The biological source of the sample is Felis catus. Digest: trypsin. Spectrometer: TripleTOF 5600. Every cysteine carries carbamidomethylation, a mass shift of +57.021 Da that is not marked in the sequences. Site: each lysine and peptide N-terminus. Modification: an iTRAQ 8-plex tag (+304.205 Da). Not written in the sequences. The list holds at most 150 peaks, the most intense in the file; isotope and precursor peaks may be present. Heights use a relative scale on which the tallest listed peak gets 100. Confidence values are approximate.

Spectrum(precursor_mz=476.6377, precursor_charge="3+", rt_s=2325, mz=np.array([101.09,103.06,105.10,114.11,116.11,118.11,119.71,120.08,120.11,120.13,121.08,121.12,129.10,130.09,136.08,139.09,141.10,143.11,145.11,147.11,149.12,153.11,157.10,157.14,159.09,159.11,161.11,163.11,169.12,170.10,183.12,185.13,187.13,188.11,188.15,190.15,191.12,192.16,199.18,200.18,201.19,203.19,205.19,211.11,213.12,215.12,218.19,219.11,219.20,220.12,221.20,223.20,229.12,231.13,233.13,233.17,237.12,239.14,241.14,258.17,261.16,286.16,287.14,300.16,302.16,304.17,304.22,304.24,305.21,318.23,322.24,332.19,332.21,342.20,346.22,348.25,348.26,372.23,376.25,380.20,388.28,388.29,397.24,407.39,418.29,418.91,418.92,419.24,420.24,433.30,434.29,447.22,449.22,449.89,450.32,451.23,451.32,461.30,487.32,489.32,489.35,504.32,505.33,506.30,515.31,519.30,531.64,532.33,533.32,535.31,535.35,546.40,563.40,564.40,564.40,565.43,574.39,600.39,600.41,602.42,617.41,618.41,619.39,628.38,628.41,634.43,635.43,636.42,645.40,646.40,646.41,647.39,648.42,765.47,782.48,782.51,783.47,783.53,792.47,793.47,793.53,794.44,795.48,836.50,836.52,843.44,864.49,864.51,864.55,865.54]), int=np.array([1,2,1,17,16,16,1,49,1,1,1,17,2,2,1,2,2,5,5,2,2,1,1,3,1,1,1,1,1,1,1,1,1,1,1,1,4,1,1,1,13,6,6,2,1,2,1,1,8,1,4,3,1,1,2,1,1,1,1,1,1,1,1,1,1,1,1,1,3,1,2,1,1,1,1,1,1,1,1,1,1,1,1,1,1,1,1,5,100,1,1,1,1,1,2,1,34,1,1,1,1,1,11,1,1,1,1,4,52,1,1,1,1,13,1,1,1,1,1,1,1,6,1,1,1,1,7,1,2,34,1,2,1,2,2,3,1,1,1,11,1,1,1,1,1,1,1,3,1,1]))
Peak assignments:
451.32,y1
564.40,y2
635.43,y3
318.23,y3^2+
782.51,y4
420.24,b1
533.32,b2
646.40,b3
793.47,b4
864.51,b5
433.30,y1-18
434.29,y1-17
765.47,y4-17
515.31,b2-18
505.33,a2
618.41,a3
305.21,cleaved tag
114.11,reporter ion
116.11,reporter ion
118.11,reporter ion
120.11,reporter ion
Proposed peptide: DIIFAIK 90%; DLIFALK 5%
The sequence fits with Ile and with Leu.
Modified residues: only the fixed ones | Elemental formula: C54[13C]14H114N14[15N]2O16 | Calculated monoisotopic mass: 1426.9009 Da | Intensity explained: 62% | Bond coverage: 6 of 6 | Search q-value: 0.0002 | Order not fixed by the main ion series: none